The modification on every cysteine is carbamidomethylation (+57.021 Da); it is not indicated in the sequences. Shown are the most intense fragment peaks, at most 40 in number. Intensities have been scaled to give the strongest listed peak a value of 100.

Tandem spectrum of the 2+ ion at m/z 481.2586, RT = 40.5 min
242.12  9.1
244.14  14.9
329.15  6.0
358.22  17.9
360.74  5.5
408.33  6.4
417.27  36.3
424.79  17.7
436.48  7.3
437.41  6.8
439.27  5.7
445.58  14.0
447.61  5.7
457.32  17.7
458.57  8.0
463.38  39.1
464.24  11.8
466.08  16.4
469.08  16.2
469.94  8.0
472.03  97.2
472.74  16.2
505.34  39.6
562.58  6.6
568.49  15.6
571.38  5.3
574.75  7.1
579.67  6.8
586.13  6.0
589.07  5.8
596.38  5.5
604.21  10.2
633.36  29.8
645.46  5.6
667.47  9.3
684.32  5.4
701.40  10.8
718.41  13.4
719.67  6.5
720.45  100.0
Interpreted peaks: {"y6": 720.45, "parent-H2O(2+)": 472.03, "y4": 505.34, "y7(2+)": 417.27, "y5": 633.36, "y3": 358.22, "b5": 457.32, "y2": 244.14, "b7": 718.41, "b7-NH3": 701.40, "b6": 604.21, "b3": 242.12, "b4": 329.15, "b5-H2O": 439.27, "y6(2+)": 360.74}
ID: AGISQFNPK
Confidence: 99%
Calculated monoisotopic mass: 960.5029 Da
Share of listed intensity explained: 62%
Cleavages seen: 6 of 8
Protein's organism: Staphylococcus aureus
Neutral mass: 960.503 Da
Stretches of unproven order: A1-G2, P8-K9

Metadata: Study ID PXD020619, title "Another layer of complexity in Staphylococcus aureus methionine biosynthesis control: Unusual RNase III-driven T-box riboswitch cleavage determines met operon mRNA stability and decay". The sample was prepared from Staphylococcus aureus subsp. aureus str. Newman. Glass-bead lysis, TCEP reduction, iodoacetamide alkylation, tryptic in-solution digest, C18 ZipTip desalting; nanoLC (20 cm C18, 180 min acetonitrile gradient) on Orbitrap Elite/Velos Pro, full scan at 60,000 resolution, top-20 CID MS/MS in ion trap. Proteolysis: trypsin. Fragmentation by CID. Expect fragment mass errors of up to 0.5 m/z.